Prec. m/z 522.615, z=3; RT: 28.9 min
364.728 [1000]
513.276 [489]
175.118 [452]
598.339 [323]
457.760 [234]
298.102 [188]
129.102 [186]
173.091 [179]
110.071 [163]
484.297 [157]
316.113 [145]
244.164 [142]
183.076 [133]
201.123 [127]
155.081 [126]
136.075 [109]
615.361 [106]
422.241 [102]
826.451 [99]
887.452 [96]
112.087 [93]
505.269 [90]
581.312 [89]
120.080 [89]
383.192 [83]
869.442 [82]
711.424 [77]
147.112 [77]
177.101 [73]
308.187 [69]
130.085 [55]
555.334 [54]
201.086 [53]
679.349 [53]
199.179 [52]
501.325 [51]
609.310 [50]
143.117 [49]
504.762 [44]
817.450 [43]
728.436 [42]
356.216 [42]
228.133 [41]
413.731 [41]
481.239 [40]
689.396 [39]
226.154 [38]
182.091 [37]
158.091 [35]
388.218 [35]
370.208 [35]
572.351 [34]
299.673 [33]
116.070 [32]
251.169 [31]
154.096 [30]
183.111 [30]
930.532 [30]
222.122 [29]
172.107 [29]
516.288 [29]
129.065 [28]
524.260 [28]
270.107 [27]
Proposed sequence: QALGEHTTLNLGSPK
Posterior probability: 90%
PTMs: none; Share of listed intensity explained: 17%; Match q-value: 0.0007; From protein: TOG domain-containing protein (PHATRDRAFT_44942, B7FW69); Species: Phaeodactylum tricornutum; Precursor neutral mass: 1564.823 Da; Stretches of unproven order: Q1-G4, E5-H6, L9-L11, G12-S13
Fragment ions:
364.728 [1000] <?>
513.276 [489] <?>
175.118 [452] <?>
598.339 [323] <?>
457.760 [234] <?>
298.102 [188] <?>
129.102 [186] <y_1-H2O+>
173.091 [179] <?>
110.071 [163] <immonium H>
484.297 [157] <?>
316.113 [145] <?>
244.164 [142] <y_2+>
183.076 [133] <b_2-NH3+>
201.123 [127] <?>
155.081 [126] <?>
136.075 [109] <?>
615.361 [106] <?>
422.241 [102] <?>
826.451 [99] <?>
887.452 [96] <?>
112.087 [93] <?>
505.269 [90] <?>
581.312 [89] <?>
120.080 [89] <?>
383.192 [83] <?>
869.442 [82] <?>
711.424 [77] <?>
147.112 [77] <y_1+>
177.101 [73] <?>
308.187 [69] <?>
130.085 [55] <y_1-NH3+>
555.334 [54] <?>
201.086 [53] <?>
679.349 [53] <?>
199.179 [52] <?>
501.325 [51] <?>
609.310 [50] <b_12-H2O++>
143.117 [49] <?>
504.762 [44] <?>
817.450 [43] <?>
728.436 [42] <y_7+>
356.216 [42] <?>
228.133 [41] <?>
413.731 [41] <?>
481.239 [40] <b_5-H2O+>
689.396 [39] <?>
226.154 [38] <y_2-H2O+>
182.091 [37] <b_2-H2O+>
158.091 [35] <?>
388.218 [35] <y_4+>
370.208 [35] <b_4+>
572.351 [34] <?>
299.673 [33] <?>
116.070 [32] <?>
251.169 [31] <?>
154.096 [30] <?>
183.111 [30] <?>
930.532 [30] <y_9+>
222.122 [29] <?>
172.107 [29] <a_2+>
516.288 [29] <?>
129.065 [28] <?>
524.260 [28] <b_10-H2O++>
270.107 [27] <?>

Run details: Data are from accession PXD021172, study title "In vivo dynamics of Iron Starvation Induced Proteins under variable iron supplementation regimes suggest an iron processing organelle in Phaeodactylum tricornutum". Source species: Phaeodactylum tricornutum. Sample details: material: cells. The sample was digested using trypsin. Analysis was carried out on Q Exactive Plus.